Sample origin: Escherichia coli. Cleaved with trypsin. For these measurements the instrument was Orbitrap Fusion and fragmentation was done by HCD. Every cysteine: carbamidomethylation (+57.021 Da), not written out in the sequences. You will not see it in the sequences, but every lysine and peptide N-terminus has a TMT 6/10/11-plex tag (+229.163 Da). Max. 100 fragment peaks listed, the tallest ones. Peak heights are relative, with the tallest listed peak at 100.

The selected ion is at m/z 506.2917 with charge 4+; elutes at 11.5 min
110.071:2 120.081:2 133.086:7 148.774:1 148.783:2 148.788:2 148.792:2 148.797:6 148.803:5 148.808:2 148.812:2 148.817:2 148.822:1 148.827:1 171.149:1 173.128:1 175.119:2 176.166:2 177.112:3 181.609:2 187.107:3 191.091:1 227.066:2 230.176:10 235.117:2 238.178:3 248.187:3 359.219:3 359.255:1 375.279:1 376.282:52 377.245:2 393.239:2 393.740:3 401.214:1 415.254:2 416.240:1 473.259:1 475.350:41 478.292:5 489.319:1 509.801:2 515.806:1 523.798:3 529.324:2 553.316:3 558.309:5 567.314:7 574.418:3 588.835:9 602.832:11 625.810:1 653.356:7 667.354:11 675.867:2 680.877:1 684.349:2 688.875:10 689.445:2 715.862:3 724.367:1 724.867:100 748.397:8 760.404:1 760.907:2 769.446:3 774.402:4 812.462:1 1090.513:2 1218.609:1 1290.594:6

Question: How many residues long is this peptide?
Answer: The peptide has 14 residues.

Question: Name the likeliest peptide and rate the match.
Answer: EGITRPYSAEDVVK
ID confidence: 99%
Close rivals: none

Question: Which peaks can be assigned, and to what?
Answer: 238.178: y2 2+, 359.219: b1, 359.255: y1-NH3, 376.282: y1, 393.740: b5 2+, 416.240: b2, 475.350: y2, 523.798: b7 2+, 529.324: b3, 558.309: b8-H2O 2+, 567.314: b8 2+, 574.418: y3, 602.832: b9 2+, 667.354: b10 2+, 689.445: y4, 715.862: b11-H2O 2+, 724.867: b11 2+, 769.446: b5-NH3, 774.402: b12 2+

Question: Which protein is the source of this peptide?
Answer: Isocitrate lyase (aceA, P0A9G6), residues 21 to 34.

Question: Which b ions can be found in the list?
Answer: b1, b2, b3, b5, b7, b8, b9, b10, b11 and b12.